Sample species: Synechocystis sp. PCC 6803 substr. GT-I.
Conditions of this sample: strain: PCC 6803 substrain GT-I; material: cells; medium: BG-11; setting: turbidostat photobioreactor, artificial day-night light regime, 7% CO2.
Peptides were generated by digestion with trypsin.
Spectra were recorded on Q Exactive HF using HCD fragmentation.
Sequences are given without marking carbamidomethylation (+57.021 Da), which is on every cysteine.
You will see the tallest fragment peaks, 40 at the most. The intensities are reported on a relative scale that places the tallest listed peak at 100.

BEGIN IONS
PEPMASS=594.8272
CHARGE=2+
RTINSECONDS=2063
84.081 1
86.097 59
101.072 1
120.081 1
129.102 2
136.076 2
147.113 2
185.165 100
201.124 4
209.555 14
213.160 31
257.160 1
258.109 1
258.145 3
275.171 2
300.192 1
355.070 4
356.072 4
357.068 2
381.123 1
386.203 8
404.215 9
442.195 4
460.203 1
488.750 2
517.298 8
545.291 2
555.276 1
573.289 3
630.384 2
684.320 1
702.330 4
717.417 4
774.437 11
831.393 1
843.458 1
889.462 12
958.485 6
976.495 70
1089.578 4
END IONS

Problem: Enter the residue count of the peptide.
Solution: The peptide has 11 residues.

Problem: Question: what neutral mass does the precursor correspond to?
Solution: The neutral mass is 1187.640 Da, from (m/z − 1.00728) × 2.

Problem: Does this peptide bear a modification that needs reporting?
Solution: Yes, list deamidation on N4.

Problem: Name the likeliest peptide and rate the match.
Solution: VISN(+0.98)GSLIEQK
How sure: almost certain

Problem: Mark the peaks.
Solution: Imm-K-NH3 at 84.08, Imm-L/I at 86.10, Imm-Q at 101.07, y1-H2O at 129.10, y1 at 147.11, a2 at 185.17, internal IS at 201.12, b2 at 213.16, y2-H2O at 257.16, internal EQ at 258.11, y2-NH3 at 258.15, y2 at 275.17, b3 at 300.19, y3-H2O at 386.20, y3 at 404.22, y9^2 at 488.75, y4 at 517.30, y10^2 at 545.29, y5 at 630.38, y6 at 717.42, y7 at 774.44, y8 at 889.46, y9-H2O at 958.49, y9 at 976.50, y10 at 1089.58

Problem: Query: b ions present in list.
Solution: b2 and b3.